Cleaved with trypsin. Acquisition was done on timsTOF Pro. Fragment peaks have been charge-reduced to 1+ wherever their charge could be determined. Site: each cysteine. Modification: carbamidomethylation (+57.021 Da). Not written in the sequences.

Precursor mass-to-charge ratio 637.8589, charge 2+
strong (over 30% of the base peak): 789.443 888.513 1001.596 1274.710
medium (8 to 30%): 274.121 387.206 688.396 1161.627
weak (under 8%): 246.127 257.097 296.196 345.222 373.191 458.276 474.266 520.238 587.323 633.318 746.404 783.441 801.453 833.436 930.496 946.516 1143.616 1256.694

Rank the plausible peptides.
ICIVTK(hib)EGIR
Conf.: 0.90

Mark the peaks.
[(246.127, "a2"), (274.121, "b2"), (345.222, "y3"), (373.191, "int CIV"), (387.206, "b3"), (474.266, "y4"), (587.323, "b5"), (688.396, "y5"), (783.441, "b6-18"), (789.443, "y6"), (801.453, "b6"), (888.513, "y7"), (930.496, "b7"), (1001.596, "y8"), (1143.616, "y9-18"), (1161.627, "y9"), (1274.710, "precursor")]

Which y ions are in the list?
y3, y4, y5, y6, y7, y8 and y9.